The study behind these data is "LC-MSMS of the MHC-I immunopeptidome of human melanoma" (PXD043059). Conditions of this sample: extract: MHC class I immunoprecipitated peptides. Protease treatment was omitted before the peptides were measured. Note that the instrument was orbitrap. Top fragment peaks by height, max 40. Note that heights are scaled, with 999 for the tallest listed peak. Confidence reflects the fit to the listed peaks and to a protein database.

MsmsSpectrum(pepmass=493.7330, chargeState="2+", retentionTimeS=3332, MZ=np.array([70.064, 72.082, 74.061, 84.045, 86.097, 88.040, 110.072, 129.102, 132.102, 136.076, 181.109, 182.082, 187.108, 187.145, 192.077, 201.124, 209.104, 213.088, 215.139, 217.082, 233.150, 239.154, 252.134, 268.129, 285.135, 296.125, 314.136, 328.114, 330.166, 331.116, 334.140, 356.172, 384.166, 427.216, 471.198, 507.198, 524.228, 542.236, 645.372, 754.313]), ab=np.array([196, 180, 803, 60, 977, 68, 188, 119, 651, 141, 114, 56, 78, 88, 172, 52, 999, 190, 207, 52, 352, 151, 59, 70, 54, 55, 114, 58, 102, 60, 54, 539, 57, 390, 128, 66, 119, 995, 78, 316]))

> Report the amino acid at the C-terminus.
Leucine or isoleucine (L/I).

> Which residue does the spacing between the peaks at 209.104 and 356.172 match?
It works out to 147.068, which fits phenylalanine (F) (residue mass 147.068).

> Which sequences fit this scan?
AHFADPDTL
P(correct): 99%

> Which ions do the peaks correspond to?
| m/z | ion |
|---|---|
| 209.104 | b(2) |
| 542.236 | b(5) |
| 86.097 | imm(L/I) |
| 74.061 | imm(T) |
| 132.102 | y(1) |
| 356.172 | b(3) |
| 233.150 | y(2) |
| 754.313 | b(7) |
| 215.139 | y(2)-H2O |
| 70.064 | imm(P) |
| 213.088 | int(DP) |
| 110.072 | imm(H) |
| 471.198 | int(HFAD) |
| 524.228 | b(5)-H2O |
| 181.109 | a(2) |
| 314.136 | int(PDT) |
| 330.166 | y(3)-H2O |
| 88.040 | imm(D) |
| 328.114 | int(DPD) |
| 296.125 | int(PDT-H2O) |
| 285.135 | int(HF) |
| 334.140 | int(FAD) |
| 217.082 | int(DT) |